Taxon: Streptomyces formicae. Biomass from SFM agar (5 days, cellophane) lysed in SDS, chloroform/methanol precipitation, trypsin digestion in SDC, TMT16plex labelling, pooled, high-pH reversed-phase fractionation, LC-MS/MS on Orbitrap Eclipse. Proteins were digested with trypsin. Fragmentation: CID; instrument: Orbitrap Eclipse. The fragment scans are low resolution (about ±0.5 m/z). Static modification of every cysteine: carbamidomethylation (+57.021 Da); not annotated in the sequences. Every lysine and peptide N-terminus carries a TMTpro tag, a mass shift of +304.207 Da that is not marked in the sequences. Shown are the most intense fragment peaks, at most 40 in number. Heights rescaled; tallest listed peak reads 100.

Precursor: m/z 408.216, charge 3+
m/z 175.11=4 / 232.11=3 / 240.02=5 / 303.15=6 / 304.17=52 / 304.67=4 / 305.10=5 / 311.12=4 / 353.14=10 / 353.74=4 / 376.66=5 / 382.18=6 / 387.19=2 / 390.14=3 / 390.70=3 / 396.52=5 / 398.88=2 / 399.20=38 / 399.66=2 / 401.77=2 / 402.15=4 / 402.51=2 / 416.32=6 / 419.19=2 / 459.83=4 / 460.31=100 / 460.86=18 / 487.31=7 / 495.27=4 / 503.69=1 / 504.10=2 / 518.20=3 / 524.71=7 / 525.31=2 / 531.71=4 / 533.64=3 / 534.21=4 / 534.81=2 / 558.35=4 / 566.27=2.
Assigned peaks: y1 at 175.11, y2 at 304.17, y4 at 518.20, b3^2 at 353.14, b5^2 at 460.31
Proposed peptide: REDVDER (prob. 98%)
Formula: C43[13C]7H84N14[15N]2O19
Intensity explained: 49%
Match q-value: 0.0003
Source protein: Alpha,alpha-trehalose-phosphate synthase [UDP-forming] (KY5_3675, A0A291QB44)
Residues: 251-257
Order not shown by the fragments: R1-D3, V4-D5